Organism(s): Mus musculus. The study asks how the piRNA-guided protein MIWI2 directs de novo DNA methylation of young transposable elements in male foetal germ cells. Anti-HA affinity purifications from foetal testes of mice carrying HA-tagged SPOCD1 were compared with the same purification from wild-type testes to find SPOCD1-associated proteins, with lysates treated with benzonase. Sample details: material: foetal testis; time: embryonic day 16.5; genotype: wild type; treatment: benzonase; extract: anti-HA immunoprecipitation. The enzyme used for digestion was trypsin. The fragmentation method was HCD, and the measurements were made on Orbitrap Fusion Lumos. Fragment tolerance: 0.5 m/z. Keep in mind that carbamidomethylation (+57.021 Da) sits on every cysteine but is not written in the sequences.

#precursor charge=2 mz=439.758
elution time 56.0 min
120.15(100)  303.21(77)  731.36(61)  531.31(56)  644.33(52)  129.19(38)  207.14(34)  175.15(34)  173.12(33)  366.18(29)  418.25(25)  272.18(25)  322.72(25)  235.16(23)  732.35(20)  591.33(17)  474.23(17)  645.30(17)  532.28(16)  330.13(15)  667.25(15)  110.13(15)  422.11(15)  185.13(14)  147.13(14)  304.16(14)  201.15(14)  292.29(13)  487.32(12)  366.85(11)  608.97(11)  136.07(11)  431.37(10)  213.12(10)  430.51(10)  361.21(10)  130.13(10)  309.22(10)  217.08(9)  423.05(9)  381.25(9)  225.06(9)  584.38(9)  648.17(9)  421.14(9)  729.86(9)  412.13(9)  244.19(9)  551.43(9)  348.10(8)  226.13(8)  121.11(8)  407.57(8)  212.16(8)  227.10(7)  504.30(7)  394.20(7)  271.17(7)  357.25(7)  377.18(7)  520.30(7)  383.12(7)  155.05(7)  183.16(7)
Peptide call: FSILDKR
Confidence in the match: secure
PTMs: none
Molecular formula: C40H67N11O11
Monoisotopic mass: 877.5022 Da
Share of listed intensity explained: 45%
Bonds covered: 6 of 6
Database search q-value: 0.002
From protein: Inactive serine protease 35 (Prss35, Q8C0F9)
Location: 131-137
Observed mass: 877.501 Da
Marked peaks: 175.15 (y(1)), 207.14 (a(2)), 217.08 (b(2)-18), 235.16 (b(2)), 303.21 (y(2)), 322.72 (y(5)^2), 330.13 (b(3)-18), 348.10 (b(3)), 357.25 (y(6)-18^2), 366.18 (y(6)^2), 418.25 (y(3)), 531.31 (y(4)), 532.28 (y(4)+i), 644.33 (y(5)), 645.30 (y(5)+i), 731.36 (y(6)), 732.35 (y(6)+i)